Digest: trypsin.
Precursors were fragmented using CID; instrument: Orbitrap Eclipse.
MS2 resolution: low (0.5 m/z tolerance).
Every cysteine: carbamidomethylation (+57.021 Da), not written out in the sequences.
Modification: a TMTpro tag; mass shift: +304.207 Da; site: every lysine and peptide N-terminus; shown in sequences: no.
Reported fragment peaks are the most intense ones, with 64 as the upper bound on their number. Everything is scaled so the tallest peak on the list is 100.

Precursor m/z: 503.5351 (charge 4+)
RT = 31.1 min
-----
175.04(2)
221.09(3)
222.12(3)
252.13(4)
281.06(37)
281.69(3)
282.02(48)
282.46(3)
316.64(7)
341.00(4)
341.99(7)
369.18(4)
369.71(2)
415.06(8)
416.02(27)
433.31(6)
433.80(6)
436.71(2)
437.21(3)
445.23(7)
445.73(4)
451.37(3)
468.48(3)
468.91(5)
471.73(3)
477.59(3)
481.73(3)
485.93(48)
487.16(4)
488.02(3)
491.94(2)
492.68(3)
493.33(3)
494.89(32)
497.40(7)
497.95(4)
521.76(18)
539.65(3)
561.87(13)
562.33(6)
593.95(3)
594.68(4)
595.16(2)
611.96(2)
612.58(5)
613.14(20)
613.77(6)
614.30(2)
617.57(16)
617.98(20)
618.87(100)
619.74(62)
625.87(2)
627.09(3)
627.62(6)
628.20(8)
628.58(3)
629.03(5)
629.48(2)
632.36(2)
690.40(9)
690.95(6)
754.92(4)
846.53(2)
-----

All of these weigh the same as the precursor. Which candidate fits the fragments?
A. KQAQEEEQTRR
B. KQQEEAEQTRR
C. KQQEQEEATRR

C

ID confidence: firm, 99%
Annotation: y1 (175.04), y5 (632.36), b4++ (561.87), b6++ (690.40), b10+++ (613.14)